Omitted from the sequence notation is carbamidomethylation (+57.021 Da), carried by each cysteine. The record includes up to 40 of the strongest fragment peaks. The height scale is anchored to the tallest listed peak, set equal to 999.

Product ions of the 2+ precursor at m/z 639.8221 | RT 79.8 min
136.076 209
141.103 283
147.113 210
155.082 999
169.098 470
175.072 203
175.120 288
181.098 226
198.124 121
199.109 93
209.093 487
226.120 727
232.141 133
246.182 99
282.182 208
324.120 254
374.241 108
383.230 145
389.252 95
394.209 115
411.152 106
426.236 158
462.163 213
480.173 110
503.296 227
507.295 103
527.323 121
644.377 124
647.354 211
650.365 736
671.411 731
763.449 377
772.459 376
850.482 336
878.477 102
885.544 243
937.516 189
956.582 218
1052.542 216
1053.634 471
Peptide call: EPDSSIFNTIR
Estimated probability: 99%
PTMs: none
Calculated mass: 1277.6252 Da
Precursor mass error: +3.5 ppm
Explained intensity: 31%
Taxon: Bombyx mori
Measured neutral mass: 1277.630 Da
Residues whose order the peaks leave open: E1-P2, T9-I10
Fragment ions: y1 (175.120), a2 (199.109), b2-18 (209.093), b3-18 (324.120), y3 (389.252), b4-18 (411.152), y4 (503.296), y5 (650.365), y6 (763.449), y7 (850.482), y8 (937.516), y9 (1052.542)

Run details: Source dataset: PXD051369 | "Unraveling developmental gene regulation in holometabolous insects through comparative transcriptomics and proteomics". The sample material stems from Bombyx mori. Sample conditions: material: whole animal; time: pupa, day 3 post-pupation; stage: pupa. Enzyme: trypsin. Recorded with HCD fragmentation (instrument: Orbitrap Exploris 480).